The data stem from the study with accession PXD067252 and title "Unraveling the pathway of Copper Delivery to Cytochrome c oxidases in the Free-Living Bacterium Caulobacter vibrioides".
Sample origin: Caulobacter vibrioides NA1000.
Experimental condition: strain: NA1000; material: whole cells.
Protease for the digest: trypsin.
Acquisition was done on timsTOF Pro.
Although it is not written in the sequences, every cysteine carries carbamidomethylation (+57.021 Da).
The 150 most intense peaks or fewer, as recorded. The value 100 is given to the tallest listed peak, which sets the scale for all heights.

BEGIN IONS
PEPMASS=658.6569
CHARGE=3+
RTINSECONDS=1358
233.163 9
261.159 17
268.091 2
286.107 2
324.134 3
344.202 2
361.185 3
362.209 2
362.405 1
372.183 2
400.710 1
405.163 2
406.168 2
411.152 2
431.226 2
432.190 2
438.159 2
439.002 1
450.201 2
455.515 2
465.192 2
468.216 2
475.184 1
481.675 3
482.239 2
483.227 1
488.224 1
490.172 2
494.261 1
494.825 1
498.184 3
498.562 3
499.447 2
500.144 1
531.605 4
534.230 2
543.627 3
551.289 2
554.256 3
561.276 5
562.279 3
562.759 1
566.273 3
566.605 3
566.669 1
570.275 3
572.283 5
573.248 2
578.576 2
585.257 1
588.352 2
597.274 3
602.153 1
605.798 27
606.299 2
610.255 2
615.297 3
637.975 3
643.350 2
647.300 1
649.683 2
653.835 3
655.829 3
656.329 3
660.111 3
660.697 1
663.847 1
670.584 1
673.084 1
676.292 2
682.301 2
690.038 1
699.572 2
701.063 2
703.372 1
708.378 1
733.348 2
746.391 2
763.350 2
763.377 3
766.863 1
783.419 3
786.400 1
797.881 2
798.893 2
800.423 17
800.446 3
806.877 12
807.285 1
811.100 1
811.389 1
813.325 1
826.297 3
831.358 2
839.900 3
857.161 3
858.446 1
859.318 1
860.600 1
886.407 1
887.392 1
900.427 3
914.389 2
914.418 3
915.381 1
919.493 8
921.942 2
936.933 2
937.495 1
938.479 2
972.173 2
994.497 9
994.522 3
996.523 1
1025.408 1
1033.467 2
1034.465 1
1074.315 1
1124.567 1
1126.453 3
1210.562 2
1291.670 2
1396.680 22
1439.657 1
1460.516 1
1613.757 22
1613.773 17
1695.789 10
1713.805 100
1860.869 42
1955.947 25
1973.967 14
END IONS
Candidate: IFTSESVSEGHPDKVADR, probability 99%
Modifications: none
Molecular formula: C84H132N24O31
Intensity explained: 55%
Bond coverage: 13 of 17
Protein: Methionine adenosyltransferase (metK, A0A0H3C5U2)
Organism: Caulobacter vibrioides
Measured neutral mass: 1972.949 Da
Peptide ends: one end was not made by the enzyme
Order not shown by the fragments: S6-V7, S8-E9, K14-V15, A16-D17
Interpreted peaks: 233.163 = a2, 261.159 = b2, 344.202 = b3-H2O, 361.185 = y3, 362.209 = b3, 400.710 = y7(2+), 405.163 = TSES internal, 431.226 = b4-H2O, 588.352 = y5, 597.274 = y11-NH3(2+), 605.798 = y11(2+), 606.299 = y11(2+) iso1, 647.300 = b6-H2O, 703.372 = y6, 763.377 = y14(2+), 797.881 = y15-H2O(2+), 798.893 = b15-NH3(2+), 800.423 = y7, 806.877 = y15(2+), 900.427 = b17(2+), 921.942 = y17-H2O(2+), 937.495 = y8, 994.497 = y9, 1210.562 = y11, 1396.680 = y13, 1613.773 = b15, 1695.789 = y16-H2O, 1713.805 = y16, 1860.869 = y17